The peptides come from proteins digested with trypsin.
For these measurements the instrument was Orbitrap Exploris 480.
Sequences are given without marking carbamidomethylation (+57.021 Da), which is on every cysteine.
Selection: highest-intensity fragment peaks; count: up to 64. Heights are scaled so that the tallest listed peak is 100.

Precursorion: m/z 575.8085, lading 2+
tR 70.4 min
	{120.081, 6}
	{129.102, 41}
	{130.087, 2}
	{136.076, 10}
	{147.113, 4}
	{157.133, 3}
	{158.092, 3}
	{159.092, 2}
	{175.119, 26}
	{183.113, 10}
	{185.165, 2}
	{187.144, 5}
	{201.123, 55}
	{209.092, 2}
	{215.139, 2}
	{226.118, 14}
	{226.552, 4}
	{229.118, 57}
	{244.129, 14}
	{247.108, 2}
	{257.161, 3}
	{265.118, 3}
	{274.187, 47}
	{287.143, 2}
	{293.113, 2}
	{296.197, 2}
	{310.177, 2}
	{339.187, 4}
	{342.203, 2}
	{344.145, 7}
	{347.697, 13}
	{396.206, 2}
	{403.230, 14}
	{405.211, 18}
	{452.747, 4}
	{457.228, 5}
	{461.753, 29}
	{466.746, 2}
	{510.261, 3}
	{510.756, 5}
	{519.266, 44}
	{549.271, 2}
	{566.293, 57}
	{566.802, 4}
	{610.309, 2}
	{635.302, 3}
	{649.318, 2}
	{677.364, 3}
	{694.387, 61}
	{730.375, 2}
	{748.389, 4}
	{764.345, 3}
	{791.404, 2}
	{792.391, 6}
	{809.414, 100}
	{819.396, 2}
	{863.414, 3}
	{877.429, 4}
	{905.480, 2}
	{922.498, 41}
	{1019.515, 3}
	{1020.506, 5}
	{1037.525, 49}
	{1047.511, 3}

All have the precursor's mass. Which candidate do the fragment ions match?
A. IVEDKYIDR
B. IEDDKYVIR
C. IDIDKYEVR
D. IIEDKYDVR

C, which is IDIDKYEVR. b and y ions that find a matching peak: 12 for A, 5 for B, 17 for C and 5 for D.

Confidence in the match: 99%
Annotated peaks: 175.12 = y1 +R, 274.19 = y2 +V, 403.23 = y3 +E, 566.29 = y4 +Y, 694.39 = y5 +K, 347.70 = y5 2+, 809.41 = y6 +D, 405.21 = y6 2+, 922.50 = y7 +I, 461.75 = y7 2+, 1037.53 = y8 +D, 519.27 = y8 2+, 229.12 = b2 +ID, 342.20 = b3 +I, 457.23 = b4 +D, 748.39 = b6 +KY, 877.43 = b7 +E, 158.09 = y1-NH3, 257.16 = y2-NH3, 549.27 = y4-NH3, 677.36 = y5-NH3, 339.19 = y5-NH3 2+, 791.40 = y6-H2O, 792.39 = y6-NH3, 396.21 = y6-H2O 2+, 905.48 = y7-NH3, 452.75 = y7-H2O 2+, 1019.52 = y8-H2O, 1020.51 = y8-NH3, 510.26 = y8-H2O 2+, 510.76 = y8-NH3 2+, 730.38 = b6-H2O, 201.12 = a2, 566.80 = precursor-H2O 2+, 244.13 = internal DK, 265.12 = internal YE-CO, 293.11 = internal YE, 344.15 = internal DID, 136.08 = Y immonium